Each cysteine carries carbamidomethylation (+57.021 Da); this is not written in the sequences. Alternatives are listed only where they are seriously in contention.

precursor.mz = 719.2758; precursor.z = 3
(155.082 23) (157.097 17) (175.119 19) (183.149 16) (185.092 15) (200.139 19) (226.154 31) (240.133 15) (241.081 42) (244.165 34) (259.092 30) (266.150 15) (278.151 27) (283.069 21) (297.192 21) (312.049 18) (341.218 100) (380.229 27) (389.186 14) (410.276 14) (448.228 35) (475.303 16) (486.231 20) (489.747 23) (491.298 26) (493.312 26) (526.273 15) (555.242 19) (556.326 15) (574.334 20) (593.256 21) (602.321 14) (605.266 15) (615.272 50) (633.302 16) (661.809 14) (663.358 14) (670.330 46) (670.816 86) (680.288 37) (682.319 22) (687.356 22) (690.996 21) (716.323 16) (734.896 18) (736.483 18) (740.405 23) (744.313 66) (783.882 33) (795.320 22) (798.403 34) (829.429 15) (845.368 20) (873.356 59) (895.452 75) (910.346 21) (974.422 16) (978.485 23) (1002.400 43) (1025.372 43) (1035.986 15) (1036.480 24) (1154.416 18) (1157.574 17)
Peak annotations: {"278.15": "y2", "593.26": "y5", "680.29": "y6", "795.32": "y7", "910.35": "y8", "1025.37": "y9", "1154.42": "y10", "486.23": "b4", "615.27": "b5", "744.31": "b6", "873.36": "b7", "1002.40": "b8", "389.19": "y3-H2O", "716.32": "a6", "845.37": "a7"}
Peptide call: RAEEEEEEEDDDSGEEMK (confidence 99%)
Formula: C82H126N22O44S | Calculated monoisotopic mass: 2154.8019 Da | Precursor error: +1.7 ppm | Cleavages seen: 11 of 17 | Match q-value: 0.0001 | Observed mass: 2154.806 Da | Order not fixed by the main ion series: R1-E4, G14-E16, M17-K18

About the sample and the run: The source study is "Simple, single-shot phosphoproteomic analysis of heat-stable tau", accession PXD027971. Species listed for the study: Macaca mulatta and Rattus norvegicus. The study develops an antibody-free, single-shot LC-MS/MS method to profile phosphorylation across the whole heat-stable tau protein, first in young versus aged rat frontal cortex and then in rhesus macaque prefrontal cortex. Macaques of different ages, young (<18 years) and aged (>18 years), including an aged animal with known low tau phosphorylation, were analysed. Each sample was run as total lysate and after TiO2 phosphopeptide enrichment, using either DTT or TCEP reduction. Experimental condition: material: dorsolateral prefrontal cortex; time: 28.6 years of age; age group: aged; extract: heat-stable fraction, TiO2 phosphopeptide enrichment. Digestion protease: trypsin. The instrument used was Q Exactive.